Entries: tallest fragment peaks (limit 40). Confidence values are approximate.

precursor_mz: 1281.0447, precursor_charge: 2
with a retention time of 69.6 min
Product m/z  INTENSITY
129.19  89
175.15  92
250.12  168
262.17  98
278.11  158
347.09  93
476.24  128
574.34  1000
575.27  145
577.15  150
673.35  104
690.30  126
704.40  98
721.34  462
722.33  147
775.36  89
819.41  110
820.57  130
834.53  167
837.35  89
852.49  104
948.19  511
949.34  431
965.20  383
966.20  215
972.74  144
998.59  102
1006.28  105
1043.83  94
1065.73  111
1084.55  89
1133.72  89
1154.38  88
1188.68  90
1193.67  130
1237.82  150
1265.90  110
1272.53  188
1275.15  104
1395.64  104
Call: NYSETIEVDDSDEDDIFPTNSR - 90%
Mods: none
Formula: C106H157N27O47
Calculated monoisotopic mass: 2560.0725 Da
Explained intensity: 51%
Bonds covered: 9 of 21
Protein: Double-strand break repair protein MRE11 (Mre11, Q61216)
Location: 638-659
Organism: Mus musculus
Peak assignments:
175.15 y(1)
250.12 a(2)
262.17 y(2)
278.11 b(2)
347.09 b(3)-18
476.24 b(4)-18
574.34 y(5)
575.27 y(5) isotope
577.15 b(5)-18
690.30 b(6)-18
704.40 y(6)-17
721.34 y(6)
722.33 y(6) isotope
819.41 b(7)-18
834.53 y(7)
837.35 b(7)
1133.72 y(20)-18^2
1193.67 y(10)
1395.64 y(12)

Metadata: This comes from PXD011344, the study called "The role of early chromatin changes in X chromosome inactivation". This one is from Mus musculus. Recorded for this sample: strain: TX1072 female embryonic stem cell line or derived clone; material: embryonic stem cell nuclear extract; extract: anti-FLAG immunoprecipitation, on-bead digest. Protease for the digest: trypsin. Precursors were fragmented using HCD; instrument: Orbitrap Fusion. Fragment tolerance: 0.5 m/z.